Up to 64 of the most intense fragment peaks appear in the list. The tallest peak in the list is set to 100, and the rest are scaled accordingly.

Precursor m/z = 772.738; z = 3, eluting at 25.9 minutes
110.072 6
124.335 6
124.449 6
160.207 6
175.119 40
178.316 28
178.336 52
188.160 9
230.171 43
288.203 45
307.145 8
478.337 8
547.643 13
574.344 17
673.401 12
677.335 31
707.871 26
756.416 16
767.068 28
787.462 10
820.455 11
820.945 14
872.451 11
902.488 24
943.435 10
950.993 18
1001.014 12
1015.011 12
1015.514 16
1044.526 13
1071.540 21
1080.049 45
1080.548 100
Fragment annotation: y_1 +R at 175.119; y_2 +I at 288.203; y_5 +MEE at 677.335; y_7 +HE at 943.435; y_9++ +K(+229.16)N at 707.871; b_3 +(+229.16)-KSE at 574.344; b_4 +V at 673.401; b_5 +N at 787.462; b_6 +D at 902.488; b_10++ at 820.455; b_13++ +MEE at 1015.011; b_14++ +I at 1071.540; precursor-NH3+++ at 767.068; Imm-H at 110.072; tag ion at 230.171; b_13++ isotope at 1015.514
Proposed sequence: (+229.16)-KSEVNDK(+229.16)NHEMEEIR - 0.80; K(+229.16)SEVNDK(+229.16)NHEMEEIR - 0.10
Localization is not certain.
Protein: Structural maintenance of chromosomes protein 1A (SMC1A, Q14683); Neutral mass: 2315.192 Da

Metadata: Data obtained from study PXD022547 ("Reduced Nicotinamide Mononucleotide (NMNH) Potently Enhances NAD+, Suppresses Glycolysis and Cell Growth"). This sample is of Homo sapiens origin. Recorded for this sample: material: cultured cells. Digestion enzyme: trypsin. The mass spectrometer used was Orbitrap Fusion Lumos, with HCD as the fragmentation method.